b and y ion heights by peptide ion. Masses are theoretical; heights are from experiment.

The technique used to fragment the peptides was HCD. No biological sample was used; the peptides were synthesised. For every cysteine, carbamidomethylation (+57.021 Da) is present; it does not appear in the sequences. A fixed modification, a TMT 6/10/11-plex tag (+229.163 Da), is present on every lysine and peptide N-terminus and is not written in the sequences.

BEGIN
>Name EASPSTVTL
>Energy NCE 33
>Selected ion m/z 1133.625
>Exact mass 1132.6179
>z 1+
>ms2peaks
(517.282,100) <b3>
(802.414,51) <b6>
(901.483,51) <b7>
(430.250,40) <b2>
(359.213,35) <b1>
(1002.531,22) <b8>
(701.367,20) <b5>
(617.350,12) <y6>
(233.150,4) <y2>
END

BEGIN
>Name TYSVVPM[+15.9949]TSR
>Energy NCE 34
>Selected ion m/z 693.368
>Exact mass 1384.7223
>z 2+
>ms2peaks
(779.450,100) <b5>
(680.382,63) <b4>
(175.119,48) <y1>
(331.218,41) <b1>
(581.313,26) <b3>
(494.281,17) <b2>
(262.151,14) <y2>
(607.287,11) <y5>
(892.456,8) <y8>
(363.199,7) <y3>
(1055.519,7) <y9>
(706.355,6) <y6>
END

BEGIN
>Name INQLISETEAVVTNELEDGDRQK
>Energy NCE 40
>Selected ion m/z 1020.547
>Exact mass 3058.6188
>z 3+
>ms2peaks
(698.440,100) <b4>
(811.524,90) <b5>
(585.356,79) <b3>
(416.746,66) <y5²⁺>
(832.484,60) <y5>
(343.254,56) <b1>
(376.276,42) <y1>
(330.721,41) <y3²⁺>
(457.297,28) <b2>
(1027.599,27) <b7>
(1533.771,27) <y11>
(660.435,26) <y3>
(1328.726,26) <b10>
(898.556,24) <b6>
(1632.839,23) <y12>
(1257.689,20) <b9>
(504.334,19) <y2>
(1189.637,19) <y8>
(1128.646,14) <b8>
(1427.794,14) <b11>
(1076.553,13) <y7>
(1432.723,12) <y10>
(947.511,11) <y6>
(767.389,10) <y11²⁺>
(474.259,7) <y6²⁺>
(595.322,7) <y8²⁺>
(816.923,7) <y12²⁺>
(659.844,6) <y9²⁺>
(901.976,6) <y14²⁺>
(1181.600,5) <y19²⁺>
END

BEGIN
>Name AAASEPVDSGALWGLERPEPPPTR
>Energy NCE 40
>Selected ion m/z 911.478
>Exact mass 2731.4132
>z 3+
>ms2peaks
(567.325,100) <y5>
(659.356,62) <b5>
(881.965,37) <y16²⁺>
(301.207,32) <b1>
(175.119,31) <y1>
(372.244,26) <b2>
(443.282,23) <b3>
(530.314,21) <b4>
(970.504,21) <b8>
(793.420,19) <y7>
(1037.539,15) <y19²⁺>
(1185.595,12) <b11>
(1083.555,10) <b19²⁺>
(470.272,9) <y4>
(475.264,9) <y8²⁺>
(855.477,9) <b7>
(1298.679,6) <b12>
(756.409,5) <b6>
(1114.558,5) <b10>
(373.219,4) <y3>
(1145.577,4) <y21²⁺>
(1216.614,4) <y23²⁺>
(949.521,3) <y8>
(1181.095,3) <y22²⁺>
(284.166,2) <y5²⁺>
(624.838,2) <y11²⁺>
(717.878,2) <y12²⁺>
(838.449,2) <y15²⁺>
(939.479,2) <y17²⁺>
(1057.536,2) <b9>
(276.167,1) <y2>
(696.367,1) <y6>
(774.420,1) <y13²⁺>
(809.939,1) <y14²⁺>
END

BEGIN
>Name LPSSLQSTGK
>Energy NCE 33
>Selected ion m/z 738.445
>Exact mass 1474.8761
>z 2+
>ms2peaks
(343.254,100) <b1>
(1133.636,36) <y9>
(567.322,20) <y9²⁺>
(621.377,13) <y4>
(433.297,9) <y2>
(749.435,8) <y5>
(534.345,7) <y3>
(376.276,5) <y1>
(614.371,4) <b4>
(727.455,4) <b5>
(527.339,3) <b3>
(855.514,3) <b6>
(862.520,3) <y6>
(440.307,2) <b2>
(949.552,2) <y7>
(1036.584,2) <y8>
(942.546,1) <b7>
(1043.593,1) <b8>
END

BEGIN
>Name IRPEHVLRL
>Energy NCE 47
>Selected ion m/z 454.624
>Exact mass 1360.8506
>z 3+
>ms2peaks
(363.229,100) <b4²⁺>
(431.758,92) <b5²⁺>
(288.203,69) <y2>
(343.254,64) <b1>
(432.259,39) <y7²⁺>
(500.355,39) <y4>
(401.287,25) <y3>
(637.414,25) <y5>
(863.510,22) <y7>
(481.293,17) <b6²⁺>
(725.451,17) <b4>
(250.181,14) <b2²⁺>
(862.510,14) <b5>
(132.102,11) <y1>
(510.309,8) <y8²⁺>
(298.708,6) <b3²⁺>
(319.211,6) <y5²⁺>
(596.408,6) <b3>
(766.457,6) <y6>
(250.681,3) <y4²⁺>
(499.355,3) <b2>
END

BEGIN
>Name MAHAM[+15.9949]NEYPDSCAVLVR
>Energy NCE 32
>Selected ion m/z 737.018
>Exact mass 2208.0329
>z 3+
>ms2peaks
(1016.519,100) <y9>
(515.736,69) <b7²⁺>
(451.215,37) <b6²⁺>
(804.440,35) <y7>
(919.467,17) <y8>
(508.763,16) <y9²⁺>
(394.193,15) <b5²⁺>
(1179.583,14) <y10>
(175.119,13) <y1>
(597.268,9) <b8²⁺>
(285.157,8) <b3²⁺>
(569.307,8) <b3>
(1030.465,8) <b7>
(717.408,7) <y6>
(787.379,7) <b5>
(320.676,6) <b4²⁺>
(387.271,6) <y3>
(432.248,5) <b2>
(486.340,5) <y4>
(557.377,5) <y5>
(640.344,5) <b4>
(1422.668,5) <y12>
(590.295,4) <y10²⁺>
(1308.625,4) <y11>
(1193.528,3) <b8>
(274.187,2) <y2>
(901.422,2) <b6>
(1290.581,2) <b9>
(359.207,1) <y6²⁺>
(361.211,1) <b1>
END